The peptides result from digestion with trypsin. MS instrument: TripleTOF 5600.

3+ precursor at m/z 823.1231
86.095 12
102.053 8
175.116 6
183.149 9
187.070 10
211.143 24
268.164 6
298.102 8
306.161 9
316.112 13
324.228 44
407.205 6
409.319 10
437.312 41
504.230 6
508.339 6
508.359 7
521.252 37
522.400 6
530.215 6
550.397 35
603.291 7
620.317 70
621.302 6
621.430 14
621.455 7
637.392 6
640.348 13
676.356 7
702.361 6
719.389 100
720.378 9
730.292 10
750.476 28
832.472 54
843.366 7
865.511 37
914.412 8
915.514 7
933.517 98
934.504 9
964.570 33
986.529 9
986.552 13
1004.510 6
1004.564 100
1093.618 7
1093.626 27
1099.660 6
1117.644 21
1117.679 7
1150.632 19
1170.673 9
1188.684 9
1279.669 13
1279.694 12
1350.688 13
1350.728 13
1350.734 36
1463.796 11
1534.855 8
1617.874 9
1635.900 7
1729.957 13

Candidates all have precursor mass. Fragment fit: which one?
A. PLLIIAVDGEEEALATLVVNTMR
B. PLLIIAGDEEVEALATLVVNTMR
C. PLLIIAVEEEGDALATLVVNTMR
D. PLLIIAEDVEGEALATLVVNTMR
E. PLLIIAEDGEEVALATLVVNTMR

Answer: D
Ion matches (b and y): 22 for A, 22 for B, 21 for C, 26 for D and 23 for E.

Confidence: almost certain
Peak labels:
m/z 1004.564: y9
m/z 719.389: y6
m/z 933.517: y8
m/z 620.317: y5
m/z 832.472: y7
m/z 324.228: b3
m/z 437.312: b4
m/z 865.511: b8
m/z 521.252: y4
m/z 550.397: b5
m/z 964.570: b9
m/z 750.476: b7
m/z 211.143: b2
m/z 1117.644: y10
m/z 1150.632: b11
m/z 621.430: b6
m/z 316.112: AED internal
m/z 1350.728: b13
m/z 1279.669: b12
m/z 986.552: y9-H2O
m/z 86.095: Imm-L/I
m/z 1463.796: b14
m/z 187.070: EG internal
m/z 409.319: a4
m/z 183.149: a2
m/z 306.161: y2
m/z 1170.673: y11-H2O
m/z 1617.874: b16-H2O
m/z 1188.684: y11
m/z 1534.855: b15
m/z 298.102: AED-H2O internal
m/z 603.291: y5-NH3
m/z 915.514: y8-H2O
m/z 1093.618: b10
m/z 1635.900: b16
m/z 407.205: y3
m/z 175.116: y1
m/z 702.361: y6-NH3
m/z 522.400: a5
m/z 504.230: y4-NH3